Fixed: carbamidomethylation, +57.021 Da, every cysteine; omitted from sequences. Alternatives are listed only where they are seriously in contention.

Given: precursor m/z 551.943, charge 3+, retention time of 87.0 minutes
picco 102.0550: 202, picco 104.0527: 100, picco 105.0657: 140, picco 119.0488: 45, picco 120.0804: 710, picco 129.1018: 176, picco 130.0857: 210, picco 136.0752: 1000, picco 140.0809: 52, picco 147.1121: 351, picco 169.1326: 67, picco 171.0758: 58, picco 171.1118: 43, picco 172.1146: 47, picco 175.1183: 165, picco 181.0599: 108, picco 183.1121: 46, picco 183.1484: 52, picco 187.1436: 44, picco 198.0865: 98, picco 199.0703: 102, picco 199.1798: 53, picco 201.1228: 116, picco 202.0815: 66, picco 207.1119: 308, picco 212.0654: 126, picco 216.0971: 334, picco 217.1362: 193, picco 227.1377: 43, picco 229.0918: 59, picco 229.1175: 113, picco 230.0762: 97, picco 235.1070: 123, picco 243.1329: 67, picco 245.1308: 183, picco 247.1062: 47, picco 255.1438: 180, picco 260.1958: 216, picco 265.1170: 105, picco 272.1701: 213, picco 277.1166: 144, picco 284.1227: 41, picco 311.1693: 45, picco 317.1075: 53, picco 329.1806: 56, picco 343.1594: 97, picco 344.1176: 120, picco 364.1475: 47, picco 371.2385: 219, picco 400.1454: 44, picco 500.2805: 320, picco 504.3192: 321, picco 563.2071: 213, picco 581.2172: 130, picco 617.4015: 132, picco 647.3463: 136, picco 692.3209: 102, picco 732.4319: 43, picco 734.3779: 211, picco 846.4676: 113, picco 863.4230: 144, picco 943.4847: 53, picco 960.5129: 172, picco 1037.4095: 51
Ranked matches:
1. SQLEYAVESFEVPR, almost certain
Modifications: none
Elemental formula: C74H112N18O25
Matched intensity: 55%
Measured neutral mass: 1652.807 Da
Residues whose order the peaks leave open: S1-Q2, E4-A6
Fragment assignments:
imm(E)	102.06
imm(F)	120.08
imm(Y)	136.08
internal-AV	171.11
y1	175.12
b2-H2O	198.09
b2-NH3	199.07
internal-VE-CO	201.12
internal-YA-CO	207.11
b2	216.10
internal-VE	229.12
internal-YA	235.11
internal-LE	243.13
y2-NH3	255.14
y2	272.17
internal-FE	277.12
b3-H2O	311.17
b3	329.18
internal-EYA	364.15
y3	371.24
y4	500.28
y5	647.35
b6	692.32
y6	734.38
y7	863.42

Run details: The sample analysed here came from Brugia malayi. Conditions of this sample: material: whole worms; time: adult female; treatment: PNGase F deglycosylation in 18O water; extract: total tryptic peptides (no enrichment). Digestion protease: trypsin. Data were collected with HCD fragmentation on Q Exactive.